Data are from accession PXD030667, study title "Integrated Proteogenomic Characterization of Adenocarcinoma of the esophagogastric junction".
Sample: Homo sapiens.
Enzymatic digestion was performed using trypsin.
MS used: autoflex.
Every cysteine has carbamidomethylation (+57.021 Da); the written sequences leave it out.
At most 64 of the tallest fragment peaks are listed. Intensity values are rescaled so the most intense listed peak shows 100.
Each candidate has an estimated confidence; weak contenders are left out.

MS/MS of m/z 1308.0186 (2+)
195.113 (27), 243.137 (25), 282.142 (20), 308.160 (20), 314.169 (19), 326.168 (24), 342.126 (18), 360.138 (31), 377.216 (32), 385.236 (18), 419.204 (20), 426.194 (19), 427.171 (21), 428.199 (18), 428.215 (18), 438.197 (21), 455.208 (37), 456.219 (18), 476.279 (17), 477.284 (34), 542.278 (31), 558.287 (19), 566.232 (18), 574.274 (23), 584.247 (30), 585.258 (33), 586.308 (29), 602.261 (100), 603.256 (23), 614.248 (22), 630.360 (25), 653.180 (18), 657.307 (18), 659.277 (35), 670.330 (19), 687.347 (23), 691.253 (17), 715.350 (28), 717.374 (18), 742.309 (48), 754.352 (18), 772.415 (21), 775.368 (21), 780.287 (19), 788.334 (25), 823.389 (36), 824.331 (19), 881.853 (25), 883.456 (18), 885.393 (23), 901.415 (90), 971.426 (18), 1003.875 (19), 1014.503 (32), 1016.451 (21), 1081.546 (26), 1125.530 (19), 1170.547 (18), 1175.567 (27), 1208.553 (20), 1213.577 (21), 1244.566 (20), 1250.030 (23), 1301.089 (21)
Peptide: ELTEELGELEAS[+79.9663]S[+79.9663]DEEAM[+15.9949]VTTR (prob. 90%)
Modified residues: phosphorylation on S12, phosphorylation on S13 and oxidation on M18 | Calculated monoisotopic mass: 2614.0282 Da | Precursor mass error: -2.1 ppm | Intensity explained: 37% | Bonds covered: 8 of 21 | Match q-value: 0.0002 | Protein match: Isoform 5 of Ankyrin-2 (ANK2, Q01484-7) | Protein positions: 438-459 | Organism: Homo sapiens | Precursor neutral mass: 2614.023 Da
Assigned peaks: 602.261 b5, 901.415 b8, 455.208 b4-H2O, 823.389 y7, 1014.503 b9, 377.216 y3, 360.138 internal TEE, 584.247 b5-H2O, 715.350 b6, 243.137 b2, 630.360 y6-CH4SO, 326.168 b3-H2O, 574.274 a5, 314.169 internal LEA, 1125.530 b10-H2O, 754.352 b7-H2O, 342.126 internal TEE-H2O, 476.279 y4